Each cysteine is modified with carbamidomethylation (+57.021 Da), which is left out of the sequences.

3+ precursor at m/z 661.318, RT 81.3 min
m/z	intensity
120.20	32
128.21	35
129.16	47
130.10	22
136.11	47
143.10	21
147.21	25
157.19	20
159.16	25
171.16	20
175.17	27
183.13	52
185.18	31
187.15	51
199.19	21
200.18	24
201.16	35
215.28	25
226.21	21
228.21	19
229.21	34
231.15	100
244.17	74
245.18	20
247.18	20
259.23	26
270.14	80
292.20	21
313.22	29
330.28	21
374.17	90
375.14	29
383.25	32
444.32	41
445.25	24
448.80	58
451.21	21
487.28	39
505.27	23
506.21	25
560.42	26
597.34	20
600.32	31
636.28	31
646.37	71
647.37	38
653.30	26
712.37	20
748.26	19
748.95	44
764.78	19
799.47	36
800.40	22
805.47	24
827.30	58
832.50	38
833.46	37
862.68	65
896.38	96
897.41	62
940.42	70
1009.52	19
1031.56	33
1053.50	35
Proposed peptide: [+26.0157]-TMDIGGDKELPYMNFPK, 90%
PTMs: an acetaldehyde adduct on the N-terminus; Explained intensity: 42%; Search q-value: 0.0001; Measured neutral mass: 1980.932 Da; Order not shown by the fragments: G5-E9, N14-F15
Marked peaks:
* 231.15 = a(2)
* 896.38 = y(7)
* 374.17 = b(3)
* 244.17 = y(2)
* 862.68 = y(15)++
* 897.41 = y(7) iso1
* 448.80 = y(7)++
* 129.16 = y(1)-H2O
* 136.11 = imm. Y
* 487.28 = b(4) or b(9)++
* 799.47 = y(6)
* 128.21 = b(1)
* 120.20 = imm. F
* 636.28 = y(5)
* 375.14 = b(3) iso1
* 259.23 = b(2)
* 147.21 = y(1)
* 505.27 = y(4)
* 800.40 = y(6) iso1
* 226.21 = y(2)-H2O
* 1009.52 = y(8)
* 748.26 = y(13)++

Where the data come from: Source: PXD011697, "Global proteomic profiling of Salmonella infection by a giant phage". For digestion, trypsin was used. Data were collected on Orbitrap Fusion Lumos. Low-resolution MS/MS; allow 0.5 m/z on fragment masses.